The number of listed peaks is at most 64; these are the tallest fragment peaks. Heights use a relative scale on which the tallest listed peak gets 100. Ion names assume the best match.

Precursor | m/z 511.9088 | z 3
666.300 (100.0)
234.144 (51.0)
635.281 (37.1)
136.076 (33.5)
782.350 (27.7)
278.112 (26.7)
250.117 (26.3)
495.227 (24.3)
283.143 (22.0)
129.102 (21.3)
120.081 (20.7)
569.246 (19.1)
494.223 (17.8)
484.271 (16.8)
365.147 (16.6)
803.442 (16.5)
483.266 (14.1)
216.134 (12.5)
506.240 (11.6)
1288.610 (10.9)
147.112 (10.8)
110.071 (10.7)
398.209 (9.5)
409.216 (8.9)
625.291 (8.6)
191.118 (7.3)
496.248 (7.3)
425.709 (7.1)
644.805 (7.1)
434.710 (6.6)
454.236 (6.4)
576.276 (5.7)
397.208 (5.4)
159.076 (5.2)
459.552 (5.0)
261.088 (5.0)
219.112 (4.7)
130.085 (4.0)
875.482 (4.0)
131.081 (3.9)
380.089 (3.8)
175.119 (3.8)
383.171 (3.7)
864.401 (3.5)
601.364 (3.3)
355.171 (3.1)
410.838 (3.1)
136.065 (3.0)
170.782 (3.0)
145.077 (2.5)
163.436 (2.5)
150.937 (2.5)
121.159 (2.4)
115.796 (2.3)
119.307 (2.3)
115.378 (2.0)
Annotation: y1 (175.119), y3 (409.216), y4 (569.246), y5 (666.300), y9 2+ (576.276), y10 (1288.610), y10 2+ (644.805), b2 (159.076), b5 (496.248), b6 (625.291), b8 2+ (434.710), b8-H2O 2+ (425.709), a2 (131.081), imm H (110.071), imm F (120.081)
Best match: TGSHLEKDPC(cam)SFR [secure]
Theoretical neutral mass: 1532.7042 Da | Precursor mass error: +0.3 ppm | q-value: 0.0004 | Observed mass: 1532.705 Da | Order not fixed by the main ion series: T1-G2, K7-D8, S11-F12

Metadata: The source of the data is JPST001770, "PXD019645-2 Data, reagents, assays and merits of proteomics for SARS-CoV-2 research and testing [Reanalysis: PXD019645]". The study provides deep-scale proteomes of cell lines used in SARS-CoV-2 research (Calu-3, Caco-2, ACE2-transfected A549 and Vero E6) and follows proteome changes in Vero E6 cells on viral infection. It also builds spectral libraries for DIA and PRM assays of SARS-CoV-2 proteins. Protease: trypsin. Instrument | Orbitrap Fusion Lumos.